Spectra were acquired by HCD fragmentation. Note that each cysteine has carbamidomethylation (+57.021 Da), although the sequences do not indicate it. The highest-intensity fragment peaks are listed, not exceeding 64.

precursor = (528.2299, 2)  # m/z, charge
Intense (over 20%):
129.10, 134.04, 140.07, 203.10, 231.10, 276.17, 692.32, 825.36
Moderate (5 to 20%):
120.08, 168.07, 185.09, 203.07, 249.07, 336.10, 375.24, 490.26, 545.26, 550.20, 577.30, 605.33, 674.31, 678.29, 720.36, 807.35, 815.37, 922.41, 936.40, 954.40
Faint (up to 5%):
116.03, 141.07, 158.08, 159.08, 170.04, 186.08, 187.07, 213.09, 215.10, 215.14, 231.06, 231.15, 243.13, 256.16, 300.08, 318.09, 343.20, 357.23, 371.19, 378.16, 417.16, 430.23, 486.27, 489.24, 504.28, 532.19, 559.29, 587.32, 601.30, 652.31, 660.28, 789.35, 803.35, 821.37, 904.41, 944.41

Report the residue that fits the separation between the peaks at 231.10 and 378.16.
Between the peaks lies a gap of 147.06, matching phenylalanine (F), for which the residue mass is 147.07.

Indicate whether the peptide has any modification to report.
No, none to report.

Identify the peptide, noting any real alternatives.
1) TEFKVDSDD (confidence 0.99)

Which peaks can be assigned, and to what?
y1-H2O+ at 116.03, imm. F at 120.08, y1+ at 134.04, int(DS) at 203.07, a2+ at 203.10, b2-H2O+ at 213.09, int(VD) at 215.10, b2+ at 231.10, y2+ at 249.07, int(FK) at 276.17, y3-H2O+ at 318.09, y3+ at 336.10, int(KVD) at 343.20, int(FKV) at 375.24, b3+ at 378.16, int(VDSD) at 417.16, int(KVDS) at 430.23, int(FKVD) at 490.26, int(EFKV) at 504.28, y5-H2O+ at 532.19, y5+ at 550.20, b5-H2O+ at 587.32, b5+ at 605.33, y6-H2O+ at 660.28, y6+ at 678.29, b6+ at 720.36, y7-H2O+ at 807.35, y7+ at 825.36, b8-H2O+ at 904.41, b8+ at 922.41, y8-H2O+ at 936.40, y8+ at 954.40

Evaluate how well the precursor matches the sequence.
Compared with the calculated m/z (528.2300), the error amounts to -0.2 ppm.

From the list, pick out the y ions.
y1, y2, y3, y5, y6, y7 and y8.

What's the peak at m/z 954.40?
m/z 954.40 represents y8+, namely the last 8 residues (EFKVDSDD), charge 1+.